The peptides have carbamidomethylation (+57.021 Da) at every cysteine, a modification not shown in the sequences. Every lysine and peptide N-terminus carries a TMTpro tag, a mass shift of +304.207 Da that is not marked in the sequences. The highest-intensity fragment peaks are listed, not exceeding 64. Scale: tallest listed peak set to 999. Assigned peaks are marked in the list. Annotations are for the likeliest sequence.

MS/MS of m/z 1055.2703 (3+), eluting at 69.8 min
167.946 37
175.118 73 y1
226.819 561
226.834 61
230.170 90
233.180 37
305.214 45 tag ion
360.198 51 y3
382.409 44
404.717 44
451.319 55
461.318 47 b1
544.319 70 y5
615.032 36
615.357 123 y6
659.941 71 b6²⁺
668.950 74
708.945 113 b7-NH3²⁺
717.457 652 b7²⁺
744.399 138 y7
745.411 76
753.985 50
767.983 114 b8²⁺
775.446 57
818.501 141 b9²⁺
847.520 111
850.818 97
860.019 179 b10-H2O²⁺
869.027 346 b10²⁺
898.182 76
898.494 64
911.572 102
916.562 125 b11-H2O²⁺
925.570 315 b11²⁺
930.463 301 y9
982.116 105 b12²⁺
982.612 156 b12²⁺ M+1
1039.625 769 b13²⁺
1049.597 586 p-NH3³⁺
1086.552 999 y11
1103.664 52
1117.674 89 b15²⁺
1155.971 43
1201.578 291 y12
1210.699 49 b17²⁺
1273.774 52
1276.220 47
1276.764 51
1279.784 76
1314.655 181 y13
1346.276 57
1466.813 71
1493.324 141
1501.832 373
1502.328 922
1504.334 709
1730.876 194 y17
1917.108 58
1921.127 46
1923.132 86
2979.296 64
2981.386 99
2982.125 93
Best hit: RVVINKDTTTIIDGVGEEAAIQGR, probability 99%
Mods: only the fixed ones
Elemental formula: C124[13C]14H237N35[15N]4O44
Calculated monoisotopic mass: 3162.7858 Da
Matched intensity: 57%
Backbone bonds with an ion: 15 of 23
Observed mass: 3162.789 Da

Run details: The digesting enzyme was trypsin. Mass spectrometer used: Orbitrap Fusion Lumos.